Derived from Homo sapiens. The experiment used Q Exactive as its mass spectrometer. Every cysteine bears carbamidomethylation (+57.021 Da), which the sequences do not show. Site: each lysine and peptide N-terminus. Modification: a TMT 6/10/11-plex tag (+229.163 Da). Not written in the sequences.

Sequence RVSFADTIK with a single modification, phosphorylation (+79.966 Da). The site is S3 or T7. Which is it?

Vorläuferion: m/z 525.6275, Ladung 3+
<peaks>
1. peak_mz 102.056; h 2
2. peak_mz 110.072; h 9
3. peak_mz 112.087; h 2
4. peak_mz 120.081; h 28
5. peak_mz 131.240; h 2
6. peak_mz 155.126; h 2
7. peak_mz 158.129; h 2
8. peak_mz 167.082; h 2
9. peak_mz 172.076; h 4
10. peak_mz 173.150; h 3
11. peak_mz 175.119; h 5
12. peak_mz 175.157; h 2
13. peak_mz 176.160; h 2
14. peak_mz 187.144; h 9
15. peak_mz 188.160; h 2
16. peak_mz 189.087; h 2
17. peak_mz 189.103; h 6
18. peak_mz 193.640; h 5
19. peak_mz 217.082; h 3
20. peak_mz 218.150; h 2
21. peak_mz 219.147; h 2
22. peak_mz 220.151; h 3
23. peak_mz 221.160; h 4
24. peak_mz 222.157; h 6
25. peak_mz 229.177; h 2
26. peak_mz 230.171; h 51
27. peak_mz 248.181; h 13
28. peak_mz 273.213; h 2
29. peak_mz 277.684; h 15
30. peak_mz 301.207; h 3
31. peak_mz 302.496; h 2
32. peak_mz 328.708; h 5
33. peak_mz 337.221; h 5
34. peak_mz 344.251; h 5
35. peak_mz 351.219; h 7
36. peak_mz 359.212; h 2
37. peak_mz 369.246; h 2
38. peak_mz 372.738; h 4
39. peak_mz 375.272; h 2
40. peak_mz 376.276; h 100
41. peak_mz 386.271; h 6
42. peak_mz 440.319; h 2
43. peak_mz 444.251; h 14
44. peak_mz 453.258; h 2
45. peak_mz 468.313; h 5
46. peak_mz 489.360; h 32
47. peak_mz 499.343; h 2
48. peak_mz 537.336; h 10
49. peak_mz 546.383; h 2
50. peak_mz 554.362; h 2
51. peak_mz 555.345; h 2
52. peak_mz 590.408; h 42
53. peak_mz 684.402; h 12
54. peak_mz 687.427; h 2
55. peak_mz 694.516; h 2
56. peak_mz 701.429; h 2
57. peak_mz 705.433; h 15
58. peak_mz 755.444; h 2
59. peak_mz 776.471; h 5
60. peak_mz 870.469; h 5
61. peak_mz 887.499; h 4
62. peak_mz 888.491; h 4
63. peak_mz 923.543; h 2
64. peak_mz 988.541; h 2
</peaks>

The modification is assigned to S3: RVS(ph)FADTIK. S3 accounts for y3 at 590.408, y4 at 705.433 and y5 at 776.471, which T7 cannot do.

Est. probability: 0.99
Fragment assignments: 112.09 immonium R-NH3, 120.08 immonium F, 189.09 internal DT-CO, 193.64 b1^2, 217.08 internal DT, 230.17 intact tag, 277.68 b3-H3PO4^2, 351.22 b4-H3PO4^2, 376.28 y1, 386.27 b1, 444.25 b6-H3PO4^2, 468.31 b2-NH3, 489.36 y2, 554.36 b3-H3PO4, 590.41 y3, 687.43 y4-H2O, 701.43 b4-H3PO4, 705.43 y4, 776.47 y5, 887.50 b6-H3PO4, 888.49 b6-H3PO4 iso1, 923.54 y6, 988.54 b7-H3PO4